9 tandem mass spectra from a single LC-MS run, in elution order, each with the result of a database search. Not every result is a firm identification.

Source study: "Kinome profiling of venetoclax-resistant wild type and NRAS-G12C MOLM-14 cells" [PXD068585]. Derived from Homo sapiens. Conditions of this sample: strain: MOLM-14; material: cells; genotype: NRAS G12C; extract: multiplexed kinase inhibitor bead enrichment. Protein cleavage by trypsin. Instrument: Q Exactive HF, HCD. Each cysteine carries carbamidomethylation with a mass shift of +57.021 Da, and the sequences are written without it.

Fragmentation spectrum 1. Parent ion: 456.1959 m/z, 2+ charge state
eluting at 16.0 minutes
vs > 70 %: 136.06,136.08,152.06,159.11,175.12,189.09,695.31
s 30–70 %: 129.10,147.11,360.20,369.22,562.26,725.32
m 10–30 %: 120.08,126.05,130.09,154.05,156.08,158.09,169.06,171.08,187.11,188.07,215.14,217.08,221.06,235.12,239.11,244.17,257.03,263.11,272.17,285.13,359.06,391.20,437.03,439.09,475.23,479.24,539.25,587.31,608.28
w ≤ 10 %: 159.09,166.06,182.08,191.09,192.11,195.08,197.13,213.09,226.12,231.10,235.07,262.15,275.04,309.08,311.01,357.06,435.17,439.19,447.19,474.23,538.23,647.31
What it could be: {"SESENW(+3.99)R": 0.90}
Fragment ions: y(1)-17 (158.09) | imm W (159.09) | y(1) (175.12) | a(2) (189.09) | b(2) (217.08) | prec-18^2+ (447.19) | y(3) (479.24) | y(4) (608.28) | y(5) (695.31)

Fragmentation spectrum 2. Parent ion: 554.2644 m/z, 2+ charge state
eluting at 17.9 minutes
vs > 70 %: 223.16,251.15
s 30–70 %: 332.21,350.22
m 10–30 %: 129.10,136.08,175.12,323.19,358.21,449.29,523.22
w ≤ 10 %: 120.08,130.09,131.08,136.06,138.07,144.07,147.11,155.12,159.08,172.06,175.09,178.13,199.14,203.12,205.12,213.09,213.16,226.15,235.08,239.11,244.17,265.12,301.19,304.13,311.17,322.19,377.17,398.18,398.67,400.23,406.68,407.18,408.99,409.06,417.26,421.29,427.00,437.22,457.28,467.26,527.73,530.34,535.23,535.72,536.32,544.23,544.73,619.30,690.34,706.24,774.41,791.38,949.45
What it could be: {"SAGTTAMNAQR": 0.55}
Fragment ions: a(2) (131.08) | b(2) (159.08) | y(1) (175.12) | y(5) (619.30) | y(6) (690.34) | y(7) (791.38) | y(9) (949.45)

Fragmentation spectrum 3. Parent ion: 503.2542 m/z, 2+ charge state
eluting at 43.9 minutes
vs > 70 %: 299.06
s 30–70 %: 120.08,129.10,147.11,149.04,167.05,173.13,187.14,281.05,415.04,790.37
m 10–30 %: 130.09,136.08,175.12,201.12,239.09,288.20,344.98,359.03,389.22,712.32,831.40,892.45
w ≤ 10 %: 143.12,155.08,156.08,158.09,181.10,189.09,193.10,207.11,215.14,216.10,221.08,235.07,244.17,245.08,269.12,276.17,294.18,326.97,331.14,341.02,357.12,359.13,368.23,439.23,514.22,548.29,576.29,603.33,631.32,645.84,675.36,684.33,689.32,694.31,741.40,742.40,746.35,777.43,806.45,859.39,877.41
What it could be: {"(+42.01)-ADERPTFK": 0.85}
Fragment ions: imm F (120.08) | y(1)-18 (129.10) | y(1)-17 (130.09) | y(1) (147.11) | y(2)-18 (276.17) | y(2) (294.18) | y(6)^2+ (389.22) | b(4) (514.22) | a(6) (684.33) | b(6)-18 (694.31) | b(6) (712.32) | y(6) (777.43) | a(7) (831.40) | b(7) (859.39) | y(7) (892.45)

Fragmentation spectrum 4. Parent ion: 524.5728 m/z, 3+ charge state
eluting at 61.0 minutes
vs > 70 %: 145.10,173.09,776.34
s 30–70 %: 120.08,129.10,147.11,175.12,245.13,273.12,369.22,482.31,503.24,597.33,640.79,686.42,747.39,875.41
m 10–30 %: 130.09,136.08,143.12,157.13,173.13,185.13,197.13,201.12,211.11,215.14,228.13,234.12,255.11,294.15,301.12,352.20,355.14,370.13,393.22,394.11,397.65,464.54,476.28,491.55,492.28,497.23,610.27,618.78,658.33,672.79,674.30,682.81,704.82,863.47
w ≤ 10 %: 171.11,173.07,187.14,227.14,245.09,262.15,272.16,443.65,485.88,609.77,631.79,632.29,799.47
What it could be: {"VQTGEEGM(+15.99)PLSTIR plus a calcium ion in place of two protons (+37.947 Da), site not determined": 0.40}
Fragment ions: y(1) (175.12) | b(2)-17 (211.11) | b(2) (228.13) | y(4) (476.28) | b(5)-18 (497.23) | prec-64^3+ (503.24) | y(12)-64^2+ (640.79) | y(12)^2+ (672.79) | y(6) (686.42)

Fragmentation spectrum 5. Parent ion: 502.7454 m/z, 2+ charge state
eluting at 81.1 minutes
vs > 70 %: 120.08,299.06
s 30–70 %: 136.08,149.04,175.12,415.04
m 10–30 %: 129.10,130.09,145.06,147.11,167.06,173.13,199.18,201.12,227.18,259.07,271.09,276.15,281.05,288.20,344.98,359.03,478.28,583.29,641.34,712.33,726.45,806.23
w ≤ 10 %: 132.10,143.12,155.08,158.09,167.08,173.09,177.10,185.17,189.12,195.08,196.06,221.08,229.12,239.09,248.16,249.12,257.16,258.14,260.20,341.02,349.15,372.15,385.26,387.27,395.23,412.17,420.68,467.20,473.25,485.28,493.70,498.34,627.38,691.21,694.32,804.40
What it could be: {"EAYYW(+3.99)LR": 0.75}
Fragment ions: imm Y (136.08) | y(1)-17 (158.09) | a(2) (173.09) | y(1) (175.12) | y(2) (288.20) | y(3) (478.28) | y(4) (641.34) | y(5) (804.40)

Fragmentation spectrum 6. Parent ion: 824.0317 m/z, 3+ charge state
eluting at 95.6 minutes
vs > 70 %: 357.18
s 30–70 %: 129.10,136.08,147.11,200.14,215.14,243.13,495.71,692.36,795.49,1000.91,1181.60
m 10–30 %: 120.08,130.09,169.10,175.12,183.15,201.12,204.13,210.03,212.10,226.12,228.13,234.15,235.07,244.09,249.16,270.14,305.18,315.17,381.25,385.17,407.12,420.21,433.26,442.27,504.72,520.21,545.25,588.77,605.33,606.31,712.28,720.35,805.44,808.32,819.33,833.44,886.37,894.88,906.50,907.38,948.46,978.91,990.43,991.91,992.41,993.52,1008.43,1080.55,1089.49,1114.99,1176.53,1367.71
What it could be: {"LENLPDTEDQETVDINSVSEGK, carrying a calcium ion in place of two protons (+37.947 Da) at an undetermined site": 0.90}
Fragment ions: y(1)-18 (129.10) | y(1)-17 (130.09) | y(1) (147.11) | y(2) (204.13) | a(2) (215.14) | b(2) (243.13) | y(3)-18 (315.17) | b(3) (357.18) | y(4) (420.21) | y(6) (606.31) | y(7) (720.35) | y(8) (833.44) | y(16)^2+ (894.88) | y(9) (948.46) | y(18)-18^2+ (991.91) | y(18)-17^2+ (992.41) | y(18)^2+ (1000.91)

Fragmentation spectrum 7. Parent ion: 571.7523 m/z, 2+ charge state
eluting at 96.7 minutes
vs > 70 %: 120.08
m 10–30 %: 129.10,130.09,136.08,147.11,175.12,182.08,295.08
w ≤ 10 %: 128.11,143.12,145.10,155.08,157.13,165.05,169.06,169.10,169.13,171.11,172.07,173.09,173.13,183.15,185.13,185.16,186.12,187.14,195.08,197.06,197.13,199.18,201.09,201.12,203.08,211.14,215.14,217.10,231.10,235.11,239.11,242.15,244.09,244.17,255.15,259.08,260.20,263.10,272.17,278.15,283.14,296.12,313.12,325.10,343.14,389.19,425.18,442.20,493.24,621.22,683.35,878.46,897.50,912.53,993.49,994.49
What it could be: {"NGGNVLQM(+15.99)MY": 0.85}
Fragment ions: imm Y (136.08) | b(2) (172.07) | y(1) (182.08) | y(2) (313.12) | b(4) (343.14) | b(5)-17 (425.18) | b(5) (442.20) | b(7) (683.35)

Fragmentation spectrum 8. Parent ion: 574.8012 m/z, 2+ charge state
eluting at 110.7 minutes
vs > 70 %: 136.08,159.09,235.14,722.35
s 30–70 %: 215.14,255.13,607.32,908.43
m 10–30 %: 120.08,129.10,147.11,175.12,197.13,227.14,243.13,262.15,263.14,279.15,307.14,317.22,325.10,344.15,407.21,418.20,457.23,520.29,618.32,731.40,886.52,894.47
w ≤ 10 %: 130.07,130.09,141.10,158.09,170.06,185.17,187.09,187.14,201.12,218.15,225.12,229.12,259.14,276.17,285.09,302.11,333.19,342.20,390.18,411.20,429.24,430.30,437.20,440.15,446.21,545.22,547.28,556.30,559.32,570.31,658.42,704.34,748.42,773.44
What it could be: {"(+26.02)-IDYIAGLDSR": 0.85}
Fragment ions: imm Y (136.08) | y(1)-17 (158.09) | y(1) (175.12) | a(2) (227.14) | b(2) (255.13) | y(2) (262.15) | b(3) (418.20) | y(5) (547.28) | y(6) (618.32) | y(7) (731.40) | y(8) (894.47)

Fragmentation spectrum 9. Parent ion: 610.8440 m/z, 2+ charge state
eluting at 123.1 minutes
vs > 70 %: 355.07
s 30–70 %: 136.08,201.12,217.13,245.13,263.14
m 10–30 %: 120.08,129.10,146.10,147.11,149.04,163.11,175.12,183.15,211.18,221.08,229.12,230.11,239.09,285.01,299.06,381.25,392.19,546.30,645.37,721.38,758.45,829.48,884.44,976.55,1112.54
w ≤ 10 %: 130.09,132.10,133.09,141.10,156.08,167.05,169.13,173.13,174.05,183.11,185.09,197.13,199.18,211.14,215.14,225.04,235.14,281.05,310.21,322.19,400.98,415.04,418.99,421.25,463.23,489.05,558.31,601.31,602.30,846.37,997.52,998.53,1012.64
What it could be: {"(+26.02)-AFFALVTNGVR": 0.80}
Fragment ions: imm F (120.08) | y(1) (175.12) | a(2) (217.13) | b(2) (245.13) | b(3) (392.19) | b(4) (463.23) | y(5) (546.30) | y(6) (645.37) | y(7) (758.45) | y(8) (829.48) | y(9) (976.55)